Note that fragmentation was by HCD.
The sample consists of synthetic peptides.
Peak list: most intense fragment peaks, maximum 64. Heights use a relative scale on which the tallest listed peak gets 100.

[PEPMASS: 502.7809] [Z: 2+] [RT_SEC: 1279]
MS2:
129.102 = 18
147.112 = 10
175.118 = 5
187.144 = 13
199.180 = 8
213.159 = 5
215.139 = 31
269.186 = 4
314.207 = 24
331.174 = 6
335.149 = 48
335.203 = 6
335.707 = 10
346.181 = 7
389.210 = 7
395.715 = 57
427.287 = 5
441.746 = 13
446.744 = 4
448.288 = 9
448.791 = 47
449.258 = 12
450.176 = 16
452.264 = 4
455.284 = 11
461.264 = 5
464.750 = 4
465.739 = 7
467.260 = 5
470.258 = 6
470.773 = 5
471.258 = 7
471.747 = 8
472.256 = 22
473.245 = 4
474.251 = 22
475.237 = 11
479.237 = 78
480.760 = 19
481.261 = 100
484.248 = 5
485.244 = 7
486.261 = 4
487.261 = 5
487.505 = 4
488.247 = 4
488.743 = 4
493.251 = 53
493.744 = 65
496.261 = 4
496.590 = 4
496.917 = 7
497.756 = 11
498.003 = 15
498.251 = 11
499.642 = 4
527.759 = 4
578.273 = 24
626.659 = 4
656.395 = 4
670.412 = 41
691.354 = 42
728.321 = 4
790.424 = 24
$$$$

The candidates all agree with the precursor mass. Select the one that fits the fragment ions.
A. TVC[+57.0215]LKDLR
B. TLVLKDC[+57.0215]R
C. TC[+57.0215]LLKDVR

Choice B (TLVLKDC[+57.0215]R).

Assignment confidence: 99%
What each peak is:
ion	m/z
y1	175.118
a2	187.144
b2	215.139
b3	314.207
y2	335.149
b6²⁺	335.707
y5²⁺	346.181
y6²⁺	395.715
b4	427.287
y3	450.176
y4	578.273
b6	670.412
y5	691.354
y6	790.424